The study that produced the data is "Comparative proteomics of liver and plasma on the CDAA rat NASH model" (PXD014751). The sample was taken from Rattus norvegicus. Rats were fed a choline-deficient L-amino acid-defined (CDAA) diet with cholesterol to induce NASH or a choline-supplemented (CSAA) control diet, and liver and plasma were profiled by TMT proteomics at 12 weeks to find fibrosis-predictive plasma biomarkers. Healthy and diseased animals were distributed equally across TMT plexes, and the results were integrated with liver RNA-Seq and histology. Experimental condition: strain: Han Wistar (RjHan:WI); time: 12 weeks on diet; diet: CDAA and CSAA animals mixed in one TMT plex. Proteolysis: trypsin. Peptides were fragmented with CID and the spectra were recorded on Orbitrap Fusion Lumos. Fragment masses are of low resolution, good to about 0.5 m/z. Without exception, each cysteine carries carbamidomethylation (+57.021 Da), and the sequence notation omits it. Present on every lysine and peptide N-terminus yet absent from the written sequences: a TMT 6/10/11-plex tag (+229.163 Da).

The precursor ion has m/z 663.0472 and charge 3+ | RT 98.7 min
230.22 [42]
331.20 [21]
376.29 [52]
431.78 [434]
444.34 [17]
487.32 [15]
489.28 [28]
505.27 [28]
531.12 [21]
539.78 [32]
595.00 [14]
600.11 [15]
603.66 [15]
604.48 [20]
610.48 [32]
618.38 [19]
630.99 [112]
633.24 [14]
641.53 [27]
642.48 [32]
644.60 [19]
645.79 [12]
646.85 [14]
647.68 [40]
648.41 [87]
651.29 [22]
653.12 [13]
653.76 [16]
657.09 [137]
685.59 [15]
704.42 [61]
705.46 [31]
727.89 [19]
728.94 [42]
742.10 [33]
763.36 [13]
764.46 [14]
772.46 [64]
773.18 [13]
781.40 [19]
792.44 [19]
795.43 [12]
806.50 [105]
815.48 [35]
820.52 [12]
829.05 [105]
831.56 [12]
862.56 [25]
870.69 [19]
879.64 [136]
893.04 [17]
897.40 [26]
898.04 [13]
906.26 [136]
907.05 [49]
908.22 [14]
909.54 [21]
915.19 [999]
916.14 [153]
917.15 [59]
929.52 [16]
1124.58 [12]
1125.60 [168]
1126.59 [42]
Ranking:
* TLSSYQTDKEK | 0.99
Modifications: only the fixed ones
Elemental formula: C79[13C]12H150N17[15N]3O28
Theoretical neutral mass: 1986.1242 Da
Precursor error: -2.2 ppm
Cleavages seen: 8 of 10
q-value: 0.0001
Species: Rattus norvegicus
Neutral mass: 1986.120 Da
Cleavage: one end was not made by the enzyme
Ion assignments: 331.20 -> b1, 376.29 -> y1, 431.78 -> y3^2+, 489.28 -> y4^2+, 505.27 -> y2, 539.78 -> y5^2+, 657.09 -> precursor-18^3+, 728.94 -> y8^2+, 742.10 -> b9^2+, 772.46 -> y9^2+, 806.50 -> b10^2+, 829.05 -> y10^2+, 862.56 -> y3, 909.54 -> b6, 1125.60 -> b8, 1126.59 -> b8 M+1